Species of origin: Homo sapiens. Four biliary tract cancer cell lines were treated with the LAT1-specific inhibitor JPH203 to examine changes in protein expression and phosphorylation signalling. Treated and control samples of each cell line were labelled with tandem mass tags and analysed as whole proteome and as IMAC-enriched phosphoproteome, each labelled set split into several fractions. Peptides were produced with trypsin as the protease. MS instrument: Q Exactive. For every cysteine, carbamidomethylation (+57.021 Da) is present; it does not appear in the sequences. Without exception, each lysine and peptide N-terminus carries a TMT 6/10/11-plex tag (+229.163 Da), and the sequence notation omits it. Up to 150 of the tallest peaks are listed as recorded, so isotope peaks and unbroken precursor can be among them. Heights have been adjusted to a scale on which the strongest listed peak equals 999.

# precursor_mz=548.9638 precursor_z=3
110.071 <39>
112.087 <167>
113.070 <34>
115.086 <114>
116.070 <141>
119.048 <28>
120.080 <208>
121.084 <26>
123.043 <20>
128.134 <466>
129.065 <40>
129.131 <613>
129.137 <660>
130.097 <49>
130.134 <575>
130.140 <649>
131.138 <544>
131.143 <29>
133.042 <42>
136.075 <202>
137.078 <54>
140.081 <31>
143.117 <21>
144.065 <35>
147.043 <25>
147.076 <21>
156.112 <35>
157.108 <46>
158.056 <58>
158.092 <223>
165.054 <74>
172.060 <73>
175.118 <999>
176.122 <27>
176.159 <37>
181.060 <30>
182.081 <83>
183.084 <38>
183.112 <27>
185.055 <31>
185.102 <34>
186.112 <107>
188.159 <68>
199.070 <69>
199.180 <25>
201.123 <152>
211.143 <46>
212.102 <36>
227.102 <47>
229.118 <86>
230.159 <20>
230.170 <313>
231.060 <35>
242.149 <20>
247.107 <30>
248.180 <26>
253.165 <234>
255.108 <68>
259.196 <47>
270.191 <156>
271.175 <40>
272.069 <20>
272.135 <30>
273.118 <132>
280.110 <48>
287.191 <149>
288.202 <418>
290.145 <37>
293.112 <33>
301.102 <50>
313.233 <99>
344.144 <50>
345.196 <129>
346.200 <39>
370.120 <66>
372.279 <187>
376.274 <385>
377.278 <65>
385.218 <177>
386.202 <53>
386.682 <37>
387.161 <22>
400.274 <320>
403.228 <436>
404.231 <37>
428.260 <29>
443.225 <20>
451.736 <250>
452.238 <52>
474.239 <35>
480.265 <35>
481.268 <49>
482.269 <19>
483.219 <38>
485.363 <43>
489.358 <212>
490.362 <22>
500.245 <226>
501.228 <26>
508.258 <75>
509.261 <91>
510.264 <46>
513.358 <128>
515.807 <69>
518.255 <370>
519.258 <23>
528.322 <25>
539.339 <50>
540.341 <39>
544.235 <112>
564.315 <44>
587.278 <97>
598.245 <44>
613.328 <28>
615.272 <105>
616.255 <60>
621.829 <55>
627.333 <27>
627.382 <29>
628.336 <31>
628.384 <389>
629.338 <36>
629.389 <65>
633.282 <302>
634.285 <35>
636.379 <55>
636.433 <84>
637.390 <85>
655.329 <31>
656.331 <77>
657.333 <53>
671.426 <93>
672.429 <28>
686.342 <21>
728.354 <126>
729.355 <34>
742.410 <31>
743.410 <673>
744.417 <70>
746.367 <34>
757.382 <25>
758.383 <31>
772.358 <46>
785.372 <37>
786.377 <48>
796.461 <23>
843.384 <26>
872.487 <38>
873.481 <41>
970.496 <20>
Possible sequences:
- GLLDDLRN[Deamidated]DLDR, near certain, 99%
Monoisotopic mass: 1643.8682 Da; Error: +0.9 ppm; Explained intensity: 63%; Cleavages seen: 10 of 11; Protein: Cytoskeleton-associated protein 4 (CKAP4, Q07065); Protein positions: 579-590; Protein's organism: Homo sapiens; Precursor neutral mass: 1643.870 Da
Peak labels:
175.118 → y1+
290.145 → y2+
403.228 → y3+
518.255 → y4+
633.282 → y5+
451.736 → y7++
287.191 → b1+
400.274 → b2+
513.358 → b3+
628.384 → b4+
743.410 → b5+
564.315 → b8++
621.829 → b9++
157.108 → y1-H2O+
158.092 → y1-NH3+
272.135 → y2-H2O+
273.118 → y2-NH3+
385.218 → y3-H2O+
386.202 → y3-NH3+
500.245 → y4-H2O+
501.228 → y4-NH3+
615.272 → y5-H2O+
616.255 → y5-NH3+
772.358 → y6-NH3+
386.682 → y6-NH3++
443.225 → y7-NH3++
259.196 → a1+
372.279 → a2+
485.363 → a3+
201.123 → LD-CO internal
229.118 → LD internal
231.060 → DD internal
270.191 → LR internal
344.144 → LDD internal
387.161 → RN[Deamidated]D internal
112.087 → imm. R-NH3
230.170 → intact tag
128.134 → reporter
129.131 → reporter
129.137 → reporter
130.134 → reporter
130.140 → reporter
131.138 → reporter
131.143 → reporter
176.122 → y1+ 13C
404.231 → y3+ 13C
452.238 → y7++ 13C
519.258 → y4+ 13C
629.389 → b4+ 13C
634.285 → y5+ 13C
744.417 → b5+ 13C